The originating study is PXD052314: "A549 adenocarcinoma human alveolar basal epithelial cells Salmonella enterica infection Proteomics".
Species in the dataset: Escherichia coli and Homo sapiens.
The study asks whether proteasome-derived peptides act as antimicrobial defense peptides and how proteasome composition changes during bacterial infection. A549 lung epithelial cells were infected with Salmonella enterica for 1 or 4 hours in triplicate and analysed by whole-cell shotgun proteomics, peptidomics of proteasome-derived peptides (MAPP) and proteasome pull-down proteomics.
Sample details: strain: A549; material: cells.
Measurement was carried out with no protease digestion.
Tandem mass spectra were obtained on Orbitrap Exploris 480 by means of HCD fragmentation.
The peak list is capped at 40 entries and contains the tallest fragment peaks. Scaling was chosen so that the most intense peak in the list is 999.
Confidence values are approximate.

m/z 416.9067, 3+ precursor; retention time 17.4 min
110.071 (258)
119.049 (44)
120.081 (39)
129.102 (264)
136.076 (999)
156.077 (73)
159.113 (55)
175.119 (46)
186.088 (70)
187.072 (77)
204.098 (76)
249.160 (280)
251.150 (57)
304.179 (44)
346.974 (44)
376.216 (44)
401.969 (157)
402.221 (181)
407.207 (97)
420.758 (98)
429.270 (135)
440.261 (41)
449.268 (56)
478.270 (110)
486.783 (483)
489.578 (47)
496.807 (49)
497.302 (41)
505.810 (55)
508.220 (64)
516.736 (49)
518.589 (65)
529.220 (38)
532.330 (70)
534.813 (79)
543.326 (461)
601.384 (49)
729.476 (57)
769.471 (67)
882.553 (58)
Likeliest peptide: YLDQKRLKQG - 99%
Theoretical neutral mass: 1247.6986 Da
Precursor error: -0.3 ppm
Share of listed intensity explained: 59%
Backbone bonds with an ion: 6 of 9
Protein: ATP-citrate synthase (ACLY, P53396)
Residues: 1073-1082
Organism: Homo sapiens
Residues whose order the peaks leave open: R6-K8, Q9-G10
Assigned peaks: 136.076 -> Imm-Y | 486.783 -> y8(2+) | 543.326 -> y9(2+) | 249.160 -> a2 | 429.270 -> y7(2+) | 478.270 -> y8-NH3(2+) | 420.758 -> y7-NH3(2+) | 534.813 -> y9-NH3(2+) | 187.072 -> y2-NH3 | 204.098 -> y2 | 186.088 -> y2-H2O | 729.476 -> y6 | 601.384 -> y5